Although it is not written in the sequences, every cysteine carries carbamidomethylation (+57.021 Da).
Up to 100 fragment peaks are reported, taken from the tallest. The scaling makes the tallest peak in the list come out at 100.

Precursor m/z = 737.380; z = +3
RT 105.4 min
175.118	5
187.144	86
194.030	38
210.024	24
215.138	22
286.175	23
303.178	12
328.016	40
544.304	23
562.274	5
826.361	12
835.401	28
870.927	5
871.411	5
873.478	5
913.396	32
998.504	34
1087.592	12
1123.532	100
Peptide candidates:
- TIALAHSQHKPLSFAAACMR	probable, 90%
Mods: only the fixed ones
Formula: C96H156N30O26S2
Calculated mass: 2209.1248 Da
Bonds covered: 7 of 19
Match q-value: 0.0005
Protein match: Transcriptional regulator, LysR family (PP_2041, Q88L94)
Precursor neutral mass: 2209.118 Da
Explained peaks: 175.118 -> y1; 826.361 -> y7; 913.396 -> y8; 1123.532 -> y10; 562.274 -> y10²⁺; 870.927 -> y15²⁺; 998.504 -> y18²⁺; 215.138 -> b2; 286.175 -> b3; 1087.592 -> b10; 544.304 -> b10²⁺; 187.144 -> a2

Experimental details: Organism(s): Pseudomonas putida KT2440. Proteins were subjected to digestion with trypsin. Mass spectrometer used: LTQ Orbitrap XL.